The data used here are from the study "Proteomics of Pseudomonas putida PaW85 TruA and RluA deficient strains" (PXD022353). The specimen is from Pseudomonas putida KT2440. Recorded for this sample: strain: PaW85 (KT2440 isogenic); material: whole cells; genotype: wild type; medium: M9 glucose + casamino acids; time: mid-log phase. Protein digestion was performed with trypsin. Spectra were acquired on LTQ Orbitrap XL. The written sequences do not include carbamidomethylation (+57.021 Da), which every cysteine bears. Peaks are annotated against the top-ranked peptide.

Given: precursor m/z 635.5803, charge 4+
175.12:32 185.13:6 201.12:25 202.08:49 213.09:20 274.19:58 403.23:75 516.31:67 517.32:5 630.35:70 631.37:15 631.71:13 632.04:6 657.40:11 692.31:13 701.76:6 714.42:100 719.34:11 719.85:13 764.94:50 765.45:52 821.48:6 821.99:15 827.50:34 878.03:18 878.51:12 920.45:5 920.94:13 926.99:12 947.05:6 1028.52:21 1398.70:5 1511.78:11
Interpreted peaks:
y1	175.12
int. LA	185.13
b2	201.12
int. PD	213.09
y2	274.19
y3	403.23
y4	516.31
y5	630.35
y15++	926.99
y8	1028.52
b12	1398.70
b13	1511.78
Shortlist:
  VTDEELAELIREIPDWNIEVR (90%)
Mods: none | Calculated monoisotopic mass: 2538.2966 Da | Precursor mass error: -1.8 ppm | Intensity explained: 47% | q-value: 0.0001 | Observed mass: 2538.292 Da | Order taken from the database: V1-T2, D3-L6, A7-E12, P14-W16